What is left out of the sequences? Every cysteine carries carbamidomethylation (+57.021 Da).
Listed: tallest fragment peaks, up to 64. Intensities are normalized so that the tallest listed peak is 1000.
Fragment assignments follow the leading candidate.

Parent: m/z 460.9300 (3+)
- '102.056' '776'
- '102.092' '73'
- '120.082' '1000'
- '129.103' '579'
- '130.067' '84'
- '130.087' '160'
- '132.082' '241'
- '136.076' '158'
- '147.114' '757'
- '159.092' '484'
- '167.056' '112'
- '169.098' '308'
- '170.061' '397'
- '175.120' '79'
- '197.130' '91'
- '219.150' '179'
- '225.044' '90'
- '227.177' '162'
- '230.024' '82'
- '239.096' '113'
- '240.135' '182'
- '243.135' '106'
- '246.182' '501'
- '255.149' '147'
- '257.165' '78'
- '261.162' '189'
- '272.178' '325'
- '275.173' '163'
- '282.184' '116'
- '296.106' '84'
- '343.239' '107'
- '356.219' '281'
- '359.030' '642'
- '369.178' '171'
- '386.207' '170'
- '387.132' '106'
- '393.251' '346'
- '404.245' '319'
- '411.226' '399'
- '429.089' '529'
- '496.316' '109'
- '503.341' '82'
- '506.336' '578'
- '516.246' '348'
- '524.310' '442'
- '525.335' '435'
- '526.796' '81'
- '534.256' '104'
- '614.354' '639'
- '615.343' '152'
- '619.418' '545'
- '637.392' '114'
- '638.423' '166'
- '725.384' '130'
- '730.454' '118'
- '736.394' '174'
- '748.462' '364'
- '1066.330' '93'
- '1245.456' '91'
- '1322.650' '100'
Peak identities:
a1 102.056
imm. F 120.082
y1-H2O 129.103
y1-NH3 130.087
y1 147.114
y3^2 197.130
b2-H2O 240.135
y2 246.182
int EIL 356.219
b3-H2O 369.178
y3 393.251
y4 506.336
b4-H2O 516.246
b4 534.256
y5 619.418
y6-H2O 730.454
y6 748.462
Best hit: EKEFVEILFVK
Conf.: good, 90%
Modifications: none
Molecular formula: C67H105N13O18
Calculated monoisotopic mass: 1379.7701 Da
Mass error: -1.4 ppm
Matched intensity: 44%
Neutral mass: 1379.768 Da

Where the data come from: The sample was taken from Homo sapiens. Recorded for this sample: material: cell line. The proteins had been digested by trypsin. Fragmented using HCD.